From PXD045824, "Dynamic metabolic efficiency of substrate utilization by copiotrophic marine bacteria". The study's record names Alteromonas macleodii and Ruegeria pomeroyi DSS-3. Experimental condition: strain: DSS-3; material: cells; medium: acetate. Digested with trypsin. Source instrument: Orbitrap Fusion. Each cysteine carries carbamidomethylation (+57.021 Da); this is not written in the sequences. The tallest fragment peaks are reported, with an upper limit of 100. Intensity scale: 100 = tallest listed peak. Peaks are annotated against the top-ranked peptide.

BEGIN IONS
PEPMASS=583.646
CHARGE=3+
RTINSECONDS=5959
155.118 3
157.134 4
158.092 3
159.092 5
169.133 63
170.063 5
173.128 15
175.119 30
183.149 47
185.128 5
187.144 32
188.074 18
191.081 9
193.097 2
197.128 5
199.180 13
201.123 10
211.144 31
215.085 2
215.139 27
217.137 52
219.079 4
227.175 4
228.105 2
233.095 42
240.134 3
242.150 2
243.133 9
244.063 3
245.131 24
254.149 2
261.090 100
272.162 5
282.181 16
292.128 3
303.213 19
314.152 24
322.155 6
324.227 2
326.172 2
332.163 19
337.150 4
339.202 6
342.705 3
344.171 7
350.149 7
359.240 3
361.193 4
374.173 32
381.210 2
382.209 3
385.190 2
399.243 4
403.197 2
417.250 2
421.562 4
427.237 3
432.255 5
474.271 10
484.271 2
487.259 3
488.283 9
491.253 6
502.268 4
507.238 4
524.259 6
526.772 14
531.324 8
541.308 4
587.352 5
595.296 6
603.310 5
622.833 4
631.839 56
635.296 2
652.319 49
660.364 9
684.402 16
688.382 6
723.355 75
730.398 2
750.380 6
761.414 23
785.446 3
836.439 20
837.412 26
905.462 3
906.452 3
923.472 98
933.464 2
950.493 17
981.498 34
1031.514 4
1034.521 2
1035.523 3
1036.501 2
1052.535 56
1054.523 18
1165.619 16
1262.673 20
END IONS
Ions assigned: 175.12: y_1, 303.21: y_2, 432.26: y_3, 531.32: y_4, 660.36: y_5, 761.41: y_6, 381.21: y_6^2+, 981.50: y_8, 491.25: y_8^2+, 1052.54: y_9, 526.77: y_9^2+, 1165.62: y_10, 1262.67: y_11, 631.84: y_11^2+, 688.38: y_12^2+, 261.09: b_2, 374.17: b_3, 487.26: b_4, 158.09: y_1-NH3, 1034.52: y_9-H2O, 622.83: y_11-H2O^2+, 233.10: a_2, 242.15: LAG internal, 282.18: PLA internal, 292.13: AGY internal, 324.23: IIP internal, 339.20: PLAG internal, 502.27: PLAGY internal, 603.31: PLAGYT internal, 1035.52: y_9-H2O iso1
ID: MEIIPLAGYTEVEKR (prob. 0.99)
Formula: C78H129N19O24S
Monoisotopic mass: 1747.9179 Da
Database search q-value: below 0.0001
Protein match: Lon protease (lon, Q5LQ83)
Location: 483-497
Taxon: Ruegeria pomeroyi
Precursor neutral mass: 1747.916 Da
Probable second peptide in the scan: YWLEKDMTPVELAR (3+), giving 350.15: b_2, 359.24: y_3, 488.28: y_4, 587.35: y_5, 684.40: y_6, 785.45: y_7, 1031.51: y_9